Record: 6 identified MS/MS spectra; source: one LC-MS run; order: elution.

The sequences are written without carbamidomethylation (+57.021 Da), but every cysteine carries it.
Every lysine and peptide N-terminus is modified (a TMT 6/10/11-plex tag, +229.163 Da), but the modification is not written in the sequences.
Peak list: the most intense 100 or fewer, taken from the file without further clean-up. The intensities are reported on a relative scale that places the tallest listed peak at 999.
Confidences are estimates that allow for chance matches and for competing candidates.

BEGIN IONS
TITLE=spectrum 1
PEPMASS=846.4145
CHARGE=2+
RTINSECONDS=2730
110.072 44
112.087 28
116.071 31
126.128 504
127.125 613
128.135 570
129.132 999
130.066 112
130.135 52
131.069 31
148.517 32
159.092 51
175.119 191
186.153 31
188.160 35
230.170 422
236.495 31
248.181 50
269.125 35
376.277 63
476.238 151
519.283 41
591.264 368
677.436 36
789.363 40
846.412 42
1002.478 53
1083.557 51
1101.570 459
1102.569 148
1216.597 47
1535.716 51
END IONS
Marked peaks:
y1 +R 175.12
y9 1101.57
y10 +D 1216.60
b2 +MD 476.24
b3 +D 591.26
b5 +PT 789.36
b7 +VN 1002.48
y9-H2O 1083.56
p 2+ 846.41
immonium R-NH3 112.09
immonium W 159.09
whole tag 230.17
reporter 126.13
reporter 127.13
reporter 128.14
reporter 129.13
reporter 130.14
y9 M+1 1102.57
Peptide candidates:
#1 MDDPTVNWSLER, very likely, 90%
Precursor error: -2.5 ppm | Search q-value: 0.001 | Protein match: G1 to S phase transition 1 (gspt1l, Q7T358)

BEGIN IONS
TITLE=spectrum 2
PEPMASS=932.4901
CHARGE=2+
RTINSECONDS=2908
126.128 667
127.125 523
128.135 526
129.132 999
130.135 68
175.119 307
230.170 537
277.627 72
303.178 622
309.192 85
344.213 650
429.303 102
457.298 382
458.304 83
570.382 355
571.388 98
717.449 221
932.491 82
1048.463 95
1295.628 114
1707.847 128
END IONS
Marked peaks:
y1 +R 175.12
y3 +GA 303.18
y12 1048.46
b1 +N 344.21
b2 +L 457.30
b3 +L 570.38
b4 +F 717.45
a2 429.30
p 2+ 932.49
whole tag 230.17
reporter 126.13
reporter 127.13
reporter 128.14
reporter 129.13
reporter 130.14
b2 M+1 458.30
b3 M+1 571.39
Peptide candidates:
#1 NLLFVGSGVSGGEDGAR, very likely, 90%
Precursor error: -1.8 ppm | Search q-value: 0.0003 | Protein match: 6-phosphogluconate dehydrogenase, decarboxylating (pgd, F1Q883)

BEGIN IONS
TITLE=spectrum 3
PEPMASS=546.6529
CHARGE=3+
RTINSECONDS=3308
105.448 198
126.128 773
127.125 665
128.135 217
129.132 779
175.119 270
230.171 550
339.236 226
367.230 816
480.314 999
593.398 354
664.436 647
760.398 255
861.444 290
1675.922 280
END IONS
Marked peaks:
y1 +R 175.12
y7 760.40
y8 +T 861.44
b1 +H 367.23
b2 +L 480.31
b3 +L 593.40
b4 +A 664.44
a1 339.24
whole tag 230.17
reporter 126.13
reporter 127.13
reporter 128.14
reporter 129.13
Peptide candidates:
#1 HLLALTSELANAR, near certain, 99%
Precursor error: -5.8 ppm | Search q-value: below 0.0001 | Protein match: Moesin a (msna, Q66I42)

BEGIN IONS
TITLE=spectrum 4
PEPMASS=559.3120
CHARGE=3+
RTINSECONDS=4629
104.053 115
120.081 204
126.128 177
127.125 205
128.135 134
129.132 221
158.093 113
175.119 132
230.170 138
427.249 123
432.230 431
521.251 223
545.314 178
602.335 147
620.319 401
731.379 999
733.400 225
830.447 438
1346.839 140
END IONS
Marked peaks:
y1 +R 175.12
y5 521.25
y6 +V 620.32
y7 +L 733.40
b2 +SD 432.23
b3 +I 545.31
b4 +G 602.34
b5 +E 731.38
b6 +V 830.45
y1-NH3 158.09
immonium M 104.05
whole tag 230.17
reporter 126.13
reporter 127.13
reporter 128.14
reporter 129.13
Peptide candidates:
#1 SDIGEVLLVGGMTR, near certain, 99%
Precursor error: -2.1 ppm | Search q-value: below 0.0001 | Protein match: Stress-70 protein, mitochondrial (hspa9, Q5XJ12)

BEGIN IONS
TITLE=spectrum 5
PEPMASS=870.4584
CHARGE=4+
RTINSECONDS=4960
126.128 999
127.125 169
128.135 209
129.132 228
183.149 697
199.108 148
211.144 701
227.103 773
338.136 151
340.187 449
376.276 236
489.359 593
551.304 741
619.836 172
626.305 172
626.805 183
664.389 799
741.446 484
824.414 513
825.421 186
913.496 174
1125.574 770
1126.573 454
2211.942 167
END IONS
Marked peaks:
y1 +K 376.28
y2 +L 489.36
y4 +HD 741.45
y6 +GD 913.50
y8 +PD 1125.57
y9 2+ +L 619.84
b3 +YAS 551.30
b4 +I 664.39
b5 +C 824.41
int(PI-CO) 183.15
int(EP-CO) 199.11
int(PI) 211.14
int(EP) 227.10
int(PEI) 340.19
reporter 126.13
reporter 127.13
reporter 128.14
reporter 129.13
b5 M+1 825.42
y8 M+1 1126.57
Peptide candidates:
#1 YASICQQNGLVPIVEPEILPDGDHDLK, very likely, 90%
Precursor error: -5.0 ppm | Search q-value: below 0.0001 | Protein match: Fructose-bisphosphate aldolase B (aldob, Q8JH71)

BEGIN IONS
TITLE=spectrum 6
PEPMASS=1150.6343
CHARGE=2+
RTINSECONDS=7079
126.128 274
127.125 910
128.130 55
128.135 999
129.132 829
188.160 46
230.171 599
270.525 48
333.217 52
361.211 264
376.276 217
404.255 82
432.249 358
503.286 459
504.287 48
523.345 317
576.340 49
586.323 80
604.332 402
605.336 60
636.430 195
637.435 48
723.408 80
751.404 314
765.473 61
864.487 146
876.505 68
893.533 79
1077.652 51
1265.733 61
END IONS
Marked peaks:
y1 +K 376.28
y2 +F 523.35
y3 +L 636.43
y4 +E 765.47
y5 +Q 893.53
y7 +AI 1077.65
y9 +ST 1265.73
b1 +M 361.21
b2 +A 432.25
b3 +A 503.29
b4 +T 604.33
b5 +F 751.40
b6 +I 864.49
y5-NH3 876.51
b4-H2O 586.32
a1 333.22
a2 404.26
a4 576.34
a5 723.41
whole tag 230.17
reporter 126.13
reporter 127.13
reporter 128.13
reporter 128.14
reporter 129.13
b3 M+1 504.29
b4 M+1 605.34
y3 M+1 637.44
Peptide candidates:
#1 MAATFIGNSTAIQELFK, near certain, 99%
Precursor error: -4.8 ppm | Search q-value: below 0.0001

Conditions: Sample: Danio rerio. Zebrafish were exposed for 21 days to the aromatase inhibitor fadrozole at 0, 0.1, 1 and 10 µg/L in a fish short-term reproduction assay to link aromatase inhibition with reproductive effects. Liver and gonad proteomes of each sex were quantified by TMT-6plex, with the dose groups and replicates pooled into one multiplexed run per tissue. For digestion, trypsin was used. Analysis was carried out on Q Exactive.